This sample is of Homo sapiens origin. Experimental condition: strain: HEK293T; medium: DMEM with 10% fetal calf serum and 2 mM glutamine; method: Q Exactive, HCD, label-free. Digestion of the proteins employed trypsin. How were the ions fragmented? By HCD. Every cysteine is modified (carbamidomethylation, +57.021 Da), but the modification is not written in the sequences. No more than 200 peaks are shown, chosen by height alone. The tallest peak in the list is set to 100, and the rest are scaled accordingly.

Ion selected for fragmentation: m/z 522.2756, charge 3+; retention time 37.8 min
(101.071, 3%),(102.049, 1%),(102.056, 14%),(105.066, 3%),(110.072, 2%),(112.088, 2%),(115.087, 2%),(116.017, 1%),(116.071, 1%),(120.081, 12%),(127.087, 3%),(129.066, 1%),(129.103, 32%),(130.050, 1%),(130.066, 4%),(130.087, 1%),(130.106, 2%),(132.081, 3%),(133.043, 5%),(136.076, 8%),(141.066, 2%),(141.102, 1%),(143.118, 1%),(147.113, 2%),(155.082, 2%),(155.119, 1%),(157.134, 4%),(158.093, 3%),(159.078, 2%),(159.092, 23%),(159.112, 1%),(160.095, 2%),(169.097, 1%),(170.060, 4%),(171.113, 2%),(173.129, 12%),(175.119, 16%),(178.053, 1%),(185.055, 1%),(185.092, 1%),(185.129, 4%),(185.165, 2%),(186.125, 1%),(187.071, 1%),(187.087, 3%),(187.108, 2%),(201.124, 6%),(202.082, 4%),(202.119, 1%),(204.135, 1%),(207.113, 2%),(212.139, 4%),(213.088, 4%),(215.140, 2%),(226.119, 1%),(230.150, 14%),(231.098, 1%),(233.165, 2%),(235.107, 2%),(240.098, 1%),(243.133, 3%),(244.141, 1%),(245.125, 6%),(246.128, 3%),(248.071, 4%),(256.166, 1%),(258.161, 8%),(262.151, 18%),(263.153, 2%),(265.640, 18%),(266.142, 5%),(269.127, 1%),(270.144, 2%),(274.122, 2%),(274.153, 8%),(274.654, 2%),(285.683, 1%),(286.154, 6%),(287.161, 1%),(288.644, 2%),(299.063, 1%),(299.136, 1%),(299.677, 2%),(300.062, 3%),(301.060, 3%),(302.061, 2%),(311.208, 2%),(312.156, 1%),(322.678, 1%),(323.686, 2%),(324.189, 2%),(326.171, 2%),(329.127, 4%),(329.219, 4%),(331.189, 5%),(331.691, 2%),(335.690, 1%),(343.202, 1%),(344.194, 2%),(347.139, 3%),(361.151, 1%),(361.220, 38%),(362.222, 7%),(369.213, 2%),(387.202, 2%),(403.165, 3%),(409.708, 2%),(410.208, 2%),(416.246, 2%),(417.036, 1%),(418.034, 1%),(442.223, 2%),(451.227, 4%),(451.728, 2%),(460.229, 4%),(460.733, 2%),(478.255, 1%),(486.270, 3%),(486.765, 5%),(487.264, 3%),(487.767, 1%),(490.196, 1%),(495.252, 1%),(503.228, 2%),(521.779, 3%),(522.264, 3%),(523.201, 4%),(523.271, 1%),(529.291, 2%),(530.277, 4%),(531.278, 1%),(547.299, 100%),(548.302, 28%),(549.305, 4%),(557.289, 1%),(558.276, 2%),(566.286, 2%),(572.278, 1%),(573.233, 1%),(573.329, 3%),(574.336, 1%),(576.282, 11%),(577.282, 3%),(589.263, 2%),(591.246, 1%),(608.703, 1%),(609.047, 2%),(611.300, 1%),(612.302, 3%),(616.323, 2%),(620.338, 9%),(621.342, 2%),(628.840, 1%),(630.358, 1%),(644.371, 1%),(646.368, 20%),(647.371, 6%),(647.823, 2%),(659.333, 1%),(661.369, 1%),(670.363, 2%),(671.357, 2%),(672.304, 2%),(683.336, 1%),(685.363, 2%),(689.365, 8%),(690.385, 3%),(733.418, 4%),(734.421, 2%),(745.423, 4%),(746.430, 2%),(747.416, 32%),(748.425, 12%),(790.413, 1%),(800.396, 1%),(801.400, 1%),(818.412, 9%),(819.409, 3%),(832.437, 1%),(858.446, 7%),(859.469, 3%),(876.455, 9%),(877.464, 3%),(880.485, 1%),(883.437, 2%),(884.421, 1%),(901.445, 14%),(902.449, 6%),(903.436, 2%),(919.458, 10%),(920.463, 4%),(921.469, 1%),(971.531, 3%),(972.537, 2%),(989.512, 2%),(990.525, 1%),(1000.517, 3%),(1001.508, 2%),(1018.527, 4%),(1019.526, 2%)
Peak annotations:
102.056,imm. E
112.088,imm. R-NH3
133.043,imm. C(cam)
158.093,y1-NH3+
159.092,imm. W
159.112,int(VS-CO)
160.095,imm. W isotope
169.097,int(VS-H2O)
173.129,int(TV-CO)
175.119,y1+
187.108,int(VS)
201.124,int(TV)
212.139,b2-H2O+
213.088,int(ET-H2O)
215.140,int(LE-CO)
230.150,b2+
231.098,int(ET)
243.133,int(LE)
244.141,y2-H2O+
245.125,y2-NH3+
246.128,int(CL-CO)
248.071,int(SC)
258.161,int(VW-CO)
262.151,y2+
263.153,y2+ isotope
265.640,y4-NH3++
266.142,y4-NH3++ isotope
274.122,int(CL)
274.153,y4++
274.654,y4++ isotope
286.154,int(VW)
288.644,b5++
311.208,b3-H2O+
323.686,y5++
329.127,int(VSC-H2O)
329.219,b3+
344.194,y3-NH3+
347.139,int(VSC)
361.220,y3+
362.222,y3+ isotope
387.202,int(TVW)
403.165,int(CLE)
409.708,b7++
410.208,b7++ isotope
416.246,b4+
451.227,b8-H2O++
451.728,b8-H2O++ isotope
460.229,b8++
460.733,b8++ isotope
486.270,y8-H2O++
486.765,y8-NH3++
487.264,y8-NH3++ isotope
487.767,y8-NH3++ 2nd isotope
490.196,int(SCLE)
529.291,y4-H2O+
530.277,y4-NH3+
531.278,y4-NH3+ isotope
547.299,y4+
548.302,y4+ isotope
549.305,y4+ 2nd isotope
558.276,b5-H2O+
566.286,y9-H2O++
576.282,b5+
577.282,b5+ isotope
646.368,y5+
647.371,y5+ isotope
659.333,y11-H2O++
661.369,a6+
671.357,b6-H2O+
689.365,b6+
747.416,y6+
748.425,y6+ isotope
790.413,a7+
800.396,b7-H2O+
801.400,b7-H2O+ isotope
818.412,b7+
819.409,b7+ isotope
858.446,y7-H2O+
876.455,y7+
877.464,y7+ isotope
901.445,b8-H2O+
902.449,b8-H2O+ isotope
919.458,b8+
920.463,b8+ isotope
921.469,b8+ 2nd isotope
971.531,y8-H2O+
972.537,y8-H2O+ isotope
990.525,a9+
1000.517,b9-H2O+
1001.508,b9-NH3+
1018.527,b9+
1019.526,b9+ isotope
Potential peptides: {"TKVSCLETVWVSR": "99%"}
Elemental formula: C68H113N19O21S; Theoretical neutral mass: 1563.8079 Da; Mass error: -1.9 ppm; Intensity explained: 72%; Backbone bonds with an ion: 11 of 12; Source protein: ATP-dependent RNA helicase DHX30 (DHX30, Q7L2E3); Position in protein: 761-773; Organism: Homo sapiens; Measured neutral mass: 1563.805 Da; Order taken from the database: T1-K2